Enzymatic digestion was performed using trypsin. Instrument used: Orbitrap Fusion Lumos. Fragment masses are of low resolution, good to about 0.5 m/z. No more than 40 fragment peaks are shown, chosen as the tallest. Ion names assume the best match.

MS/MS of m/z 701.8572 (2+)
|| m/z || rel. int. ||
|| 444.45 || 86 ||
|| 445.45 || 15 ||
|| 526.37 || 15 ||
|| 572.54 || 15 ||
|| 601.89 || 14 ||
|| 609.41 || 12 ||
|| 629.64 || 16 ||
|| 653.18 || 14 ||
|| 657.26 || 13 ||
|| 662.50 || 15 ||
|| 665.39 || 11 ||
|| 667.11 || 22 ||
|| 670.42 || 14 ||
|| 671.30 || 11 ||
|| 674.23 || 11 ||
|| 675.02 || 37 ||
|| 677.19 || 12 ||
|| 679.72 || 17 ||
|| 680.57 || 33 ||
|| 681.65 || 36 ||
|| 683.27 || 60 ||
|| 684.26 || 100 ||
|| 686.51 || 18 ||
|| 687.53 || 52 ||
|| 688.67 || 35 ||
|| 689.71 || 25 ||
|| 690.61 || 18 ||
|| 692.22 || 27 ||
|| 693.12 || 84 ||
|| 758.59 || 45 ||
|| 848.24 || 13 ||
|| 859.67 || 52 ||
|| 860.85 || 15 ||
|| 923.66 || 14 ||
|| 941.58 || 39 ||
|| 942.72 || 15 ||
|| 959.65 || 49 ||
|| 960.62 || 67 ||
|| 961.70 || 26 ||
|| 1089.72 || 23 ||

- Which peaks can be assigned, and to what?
  444.45: y(4)
572.54: y(6) +GA
687.53: y(7) +D
758.59: y(8) +A
859.67: y(9) +T
960.62: y(10) +T
1089.72: y(11) +E
601.89: y(12)^2+ +L
959.65: b(10)
526.37: b(5)-H2O
941.58: b(10)-H2O
693.12: precursor-H2O^2+
445.45: y(4) isotope
860.85: y(9) isotope
942.72: b(10)-H2O isotope
961.70: y(10) isotope

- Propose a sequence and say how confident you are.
  EALETTADGAPVTK [secure, 99%]

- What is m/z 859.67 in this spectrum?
  At m/z 859.67: y(9), corresponding to the last 9 residues (TADGAPVTK), charge 1+.

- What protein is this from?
  Caleosin (SELMODRAFT_151702, D8S185), residues 9 to 22 (shared; other genes: 1).

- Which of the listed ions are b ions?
  b10.